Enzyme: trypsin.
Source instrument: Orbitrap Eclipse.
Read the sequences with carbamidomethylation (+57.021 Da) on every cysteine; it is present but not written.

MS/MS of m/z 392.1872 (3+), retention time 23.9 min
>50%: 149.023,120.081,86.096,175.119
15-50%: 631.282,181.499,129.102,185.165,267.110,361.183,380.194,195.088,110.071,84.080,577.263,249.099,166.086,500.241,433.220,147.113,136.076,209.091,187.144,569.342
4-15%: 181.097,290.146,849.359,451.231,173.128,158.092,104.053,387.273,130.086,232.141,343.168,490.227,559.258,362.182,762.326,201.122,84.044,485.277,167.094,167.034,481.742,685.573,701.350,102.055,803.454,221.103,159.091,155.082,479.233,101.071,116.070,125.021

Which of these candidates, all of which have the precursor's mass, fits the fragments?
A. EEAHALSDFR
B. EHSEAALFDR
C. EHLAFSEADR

C
Counting the matched b and y ions gives 1 for A, 3 for B and 10 for C.

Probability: 99%
Peak annotations:
* 84.044 = immonium E-H2O
* 86.096 = immonium L/I
* 102.055 = a1
* 110.071 = immonium H
* 120.081 = immonium F
* 158.092 = y1-NH3
* 175.119 = y1
* 181.097 = y3++
* 249.099 = b2-H2O
* 267.110 = b2
* 290.146 = y2
* 343.168 = b6++
* 361.183 = y3
* 362.182 = b3-H2O
* 380.194 = b3
* 433.220 = b4-H2O
* 451.231 = b4
* 490.227 = y4
* 577.263 = y5